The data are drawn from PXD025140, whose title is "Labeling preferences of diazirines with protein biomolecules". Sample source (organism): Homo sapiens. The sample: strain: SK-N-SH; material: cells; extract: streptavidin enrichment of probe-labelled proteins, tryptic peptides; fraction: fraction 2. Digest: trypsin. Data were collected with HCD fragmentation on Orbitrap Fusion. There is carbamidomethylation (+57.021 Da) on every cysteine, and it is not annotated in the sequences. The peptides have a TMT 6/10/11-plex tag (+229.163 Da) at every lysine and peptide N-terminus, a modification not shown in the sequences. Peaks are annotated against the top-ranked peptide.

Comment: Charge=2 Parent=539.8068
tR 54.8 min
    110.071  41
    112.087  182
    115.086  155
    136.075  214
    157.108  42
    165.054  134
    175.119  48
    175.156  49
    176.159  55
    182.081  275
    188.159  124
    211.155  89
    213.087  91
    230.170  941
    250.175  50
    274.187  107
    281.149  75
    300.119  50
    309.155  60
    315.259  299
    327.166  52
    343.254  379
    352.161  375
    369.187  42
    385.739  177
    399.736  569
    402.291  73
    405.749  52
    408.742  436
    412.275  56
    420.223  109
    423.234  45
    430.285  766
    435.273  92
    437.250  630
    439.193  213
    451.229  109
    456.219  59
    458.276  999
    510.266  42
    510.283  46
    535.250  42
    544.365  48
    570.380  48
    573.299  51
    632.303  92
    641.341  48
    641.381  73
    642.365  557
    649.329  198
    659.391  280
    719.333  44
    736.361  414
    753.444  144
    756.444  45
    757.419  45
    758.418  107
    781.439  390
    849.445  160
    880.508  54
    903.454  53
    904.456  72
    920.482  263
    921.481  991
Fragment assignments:
182.081  y1
281.149  y2
437.250  y3
649.329  y5
736.361  y6
343.254  b1
430.285  b2
642.365  b4
399.736  b5++
420.223  y3-NH3
535.250  y4-NH3
632.303  y5-NH3
719.333  y6-NH3
412.275  b2-H2O
781.439  b5-NH3
880.508  b6-NH3
315.259  a1
402.291  a2
213.087  int. PD
300.119  int. SPD
369.187  int. PDR
456.219  int. SPDR
112.087  immonium R-NH3
136.075  immonium Y
230.170  whole tag
Suggested sequence: ISPDRVY (confidence 99%)
Modified residues: only the fixed ones
Monoisotopic mass: 1077.6021 Da
Mass error: -2.9 ppm
Cleavages seen: 5 of 6
Protein's organism: Homo sapiens
Neutral mass: 1077.599 Da